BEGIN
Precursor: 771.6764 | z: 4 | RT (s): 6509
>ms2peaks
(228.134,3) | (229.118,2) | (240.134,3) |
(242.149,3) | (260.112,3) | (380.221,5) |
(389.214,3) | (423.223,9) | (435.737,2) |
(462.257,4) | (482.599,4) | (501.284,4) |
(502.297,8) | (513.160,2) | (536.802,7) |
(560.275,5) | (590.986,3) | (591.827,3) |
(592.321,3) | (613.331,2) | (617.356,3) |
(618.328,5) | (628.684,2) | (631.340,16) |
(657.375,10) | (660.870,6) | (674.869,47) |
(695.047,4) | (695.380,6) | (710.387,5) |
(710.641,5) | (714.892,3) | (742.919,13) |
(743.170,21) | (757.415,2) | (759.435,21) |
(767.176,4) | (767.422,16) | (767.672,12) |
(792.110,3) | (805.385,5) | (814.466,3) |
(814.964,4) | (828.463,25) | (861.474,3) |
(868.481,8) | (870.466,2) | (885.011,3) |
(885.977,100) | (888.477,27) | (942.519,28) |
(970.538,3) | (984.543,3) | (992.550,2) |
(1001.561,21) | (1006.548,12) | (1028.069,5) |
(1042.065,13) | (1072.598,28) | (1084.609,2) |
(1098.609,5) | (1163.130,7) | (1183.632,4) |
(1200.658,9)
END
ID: DLPRVEGRPGASLPPLDLQALEKELVDR
How sure: almost certain, 99%
Other contenders: none
Theoretical neutral mass: 3082.6775 Da; Matched intensity: 90%; Cleavages seen: 17 of 27; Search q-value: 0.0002; Protein match: Pyruvate carboxylase, mitochondrial (PC, P11498); Residues: 970-997; Organism: Homo sapiens; Neutral mass: 3082.676 Da; Order not fixed by the main ion series: P3-E6, G7-R8, P9-S12, P15-L16, V26-R28
Fragment matches: 229.118 (b2); 242.149 (int LQ); 380.221 (y6^2); 389.214 (y3); 423.223 (int PPLD); 435.737 (y7-H2O^2); 462.257 (b8^2); 482.599 (b14^3); 501.284 (y8^2); 502.297 (y4); 536.802 (y9^2); 590.986 (b17^3); 591.827 (y10-H2O^2); 592.321 (y10-NH3^2); 613.331 (y5-H2O); 618.328 (b12^2); 628.684 (b18^3); 631.340 (y5); 657.375 (y11^2); 674.869 (b13^2); 695.047 (b20^3); 695.380 (b20^3 M+1); 710.387 (b6); 714.892 (y12^2); 742.919 (y27^4); 743.170 (y27^4 M+1); 759.435 (y6); 767.176 (parent-H2O^4); 767.422 (parent-NH3^4); 767.672 (parent-NH3^4 M+1); 792.110 (y22^3); 828.463 (b16^2); 861.474 (b24^3); 868.481 (y15^2); 870.466 (y7-H2O); 885.977 (b17^2); 888.477 (y7); 942.519 (b18^2); 984.543 (y8-NH3); 1001.561 (y8); 1006.548 (b19^2); 1042.065 (b20^2); 1072.598 (y9); 1098.609 (b21^2); 1163.130 (b22^2); 1183.632 (y10-NH3); 1200.658 (y10)

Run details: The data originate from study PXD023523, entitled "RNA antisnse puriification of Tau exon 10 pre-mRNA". The sample material stems from Homo sapiens. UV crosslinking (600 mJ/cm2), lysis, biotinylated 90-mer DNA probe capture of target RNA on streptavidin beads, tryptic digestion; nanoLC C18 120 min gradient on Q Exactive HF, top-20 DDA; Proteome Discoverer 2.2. Experimental condition: strain: SH-SY5Y; material: cells; genotype: stably expressing Tau minigene; treatment: GAPDH mRNA probe pull-down (control); extract: RNA antisense purification after UV crosslinking. Proteolytic enzyme: trypsin. Acquisition details: instrument Q Exactive HF, fragmentation HCD.